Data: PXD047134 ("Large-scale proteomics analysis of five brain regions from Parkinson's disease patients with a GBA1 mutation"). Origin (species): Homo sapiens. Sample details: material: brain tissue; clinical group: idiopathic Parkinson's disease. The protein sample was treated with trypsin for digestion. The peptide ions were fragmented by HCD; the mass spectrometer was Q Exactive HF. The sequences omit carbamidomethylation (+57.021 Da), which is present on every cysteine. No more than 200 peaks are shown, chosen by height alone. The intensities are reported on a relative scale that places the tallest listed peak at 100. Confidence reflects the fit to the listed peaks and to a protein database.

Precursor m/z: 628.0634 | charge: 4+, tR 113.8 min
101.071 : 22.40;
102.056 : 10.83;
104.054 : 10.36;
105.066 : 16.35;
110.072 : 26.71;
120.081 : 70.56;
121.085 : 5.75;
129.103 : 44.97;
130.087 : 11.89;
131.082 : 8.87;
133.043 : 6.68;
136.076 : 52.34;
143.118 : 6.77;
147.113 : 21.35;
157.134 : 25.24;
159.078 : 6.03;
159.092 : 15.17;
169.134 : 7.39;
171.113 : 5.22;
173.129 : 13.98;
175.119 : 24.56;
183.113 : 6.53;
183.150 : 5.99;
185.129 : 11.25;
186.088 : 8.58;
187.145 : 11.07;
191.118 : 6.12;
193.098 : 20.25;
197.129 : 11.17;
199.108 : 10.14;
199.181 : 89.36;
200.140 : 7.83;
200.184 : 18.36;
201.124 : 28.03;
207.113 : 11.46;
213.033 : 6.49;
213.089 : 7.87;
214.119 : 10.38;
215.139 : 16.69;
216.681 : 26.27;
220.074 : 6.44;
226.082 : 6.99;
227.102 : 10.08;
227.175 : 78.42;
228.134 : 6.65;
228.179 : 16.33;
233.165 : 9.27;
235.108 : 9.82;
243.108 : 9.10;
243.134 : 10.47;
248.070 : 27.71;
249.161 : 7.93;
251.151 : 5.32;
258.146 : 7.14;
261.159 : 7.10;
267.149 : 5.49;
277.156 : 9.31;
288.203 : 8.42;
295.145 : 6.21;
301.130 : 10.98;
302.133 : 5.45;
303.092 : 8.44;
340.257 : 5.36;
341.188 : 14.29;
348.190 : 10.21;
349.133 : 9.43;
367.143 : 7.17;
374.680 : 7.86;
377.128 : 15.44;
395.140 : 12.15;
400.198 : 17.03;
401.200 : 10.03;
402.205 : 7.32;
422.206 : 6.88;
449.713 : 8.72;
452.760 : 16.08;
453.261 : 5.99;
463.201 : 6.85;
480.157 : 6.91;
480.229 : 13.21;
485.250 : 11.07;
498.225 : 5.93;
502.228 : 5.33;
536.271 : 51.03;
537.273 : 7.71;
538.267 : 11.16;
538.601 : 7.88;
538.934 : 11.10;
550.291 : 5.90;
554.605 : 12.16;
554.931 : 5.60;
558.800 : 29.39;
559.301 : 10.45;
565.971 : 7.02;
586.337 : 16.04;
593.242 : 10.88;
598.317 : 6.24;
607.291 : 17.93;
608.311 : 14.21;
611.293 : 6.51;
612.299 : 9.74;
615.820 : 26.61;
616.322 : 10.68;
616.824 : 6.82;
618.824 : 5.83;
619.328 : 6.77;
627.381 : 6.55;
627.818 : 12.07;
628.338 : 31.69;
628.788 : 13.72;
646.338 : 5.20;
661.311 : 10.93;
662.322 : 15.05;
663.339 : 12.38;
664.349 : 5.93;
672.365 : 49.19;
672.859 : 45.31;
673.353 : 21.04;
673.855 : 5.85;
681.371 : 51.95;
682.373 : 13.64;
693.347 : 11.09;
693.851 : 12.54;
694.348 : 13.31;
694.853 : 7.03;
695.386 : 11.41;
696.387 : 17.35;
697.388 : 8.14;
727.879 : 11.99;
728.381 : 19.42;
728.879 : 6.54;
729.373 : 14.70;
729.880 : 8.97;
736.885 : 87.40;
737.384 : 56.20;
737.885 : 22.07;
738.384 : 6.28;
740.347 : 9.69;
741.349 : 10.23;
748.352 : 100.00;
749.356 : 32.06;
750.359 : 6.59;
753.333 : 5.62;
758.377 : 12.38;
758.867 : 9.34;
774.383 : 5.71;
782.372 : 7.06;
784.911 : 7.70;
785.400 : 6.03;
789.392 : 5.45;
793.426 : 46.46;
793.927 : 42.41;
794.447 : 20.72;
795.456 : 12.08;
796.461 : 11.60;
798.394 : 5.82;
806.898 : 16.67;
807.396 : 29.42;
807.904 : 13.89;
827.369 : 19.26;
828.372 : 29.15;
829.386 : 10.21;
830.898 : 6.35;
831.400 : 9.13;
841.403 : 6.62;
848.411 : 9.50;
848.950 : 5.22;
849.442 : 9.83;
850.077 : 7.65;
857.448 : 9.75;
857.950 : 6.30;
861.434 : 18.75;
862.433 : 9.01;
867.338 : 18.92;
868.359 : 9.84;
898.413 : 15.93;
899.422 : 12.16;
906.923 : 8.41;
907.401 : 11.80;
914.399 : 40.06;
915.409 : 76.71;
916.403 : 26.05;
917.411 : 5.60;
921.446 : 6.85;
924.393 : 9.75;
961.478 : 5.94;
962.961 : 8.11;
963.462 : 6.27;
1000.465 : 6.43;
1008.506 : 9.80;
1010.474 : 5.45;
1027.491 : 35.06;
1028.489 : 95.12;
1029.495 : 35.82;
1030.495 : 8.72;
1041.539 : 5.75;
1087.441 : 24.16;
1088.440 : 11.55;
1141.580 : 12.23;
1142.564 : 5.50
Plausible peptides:
  SCYSLANQLELNPDFSRPNRK 90%
Modified residues: only the fixed ones
Chemical formula: C107H169N33O35S
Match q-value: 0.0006
Taxon: Homo sapiens
Residues the ladder does not order: S1-C2, Y3-N7, P13-D14, F15-R20
Annotated peaks:
101.071	immonium Q
102.056	immonium E
120.081	immonium F
121.085	immonium F 13C
129.103	y1-H2O+
130.087	y1-NH3+
133.043	immonium C(cam)
136.076	immonium Y
147.113	y1+
220.074	a2+
248.070	b2+
452.760	y7++
453.261	y7++ 13C
480.157	b4-H2O+
550.291	y9-NH3++
558.800	y9++
559.301	y9++ 13C
593.242	b5-H2O+
615.820	y10++
616.322	y10++ 13C
616.824	y10++ 13C2
672.365	y11++
727.879	y12-H2O++
728.381	y12-H2O++ 13C
728.879	y12-H2O++ 13C2
736.885	y12++
737.384	y12++ 13C
737.885	y12++ 13C2
738.384	y12++ 13C3
784.911	y13-NH3++
793.426	y13++
793.927	y13++ 13C
848.950	y14-NH3++
857.448	y14++
857.950	y14++ 13C
924.393	b8+
1041.539	y18-NH3++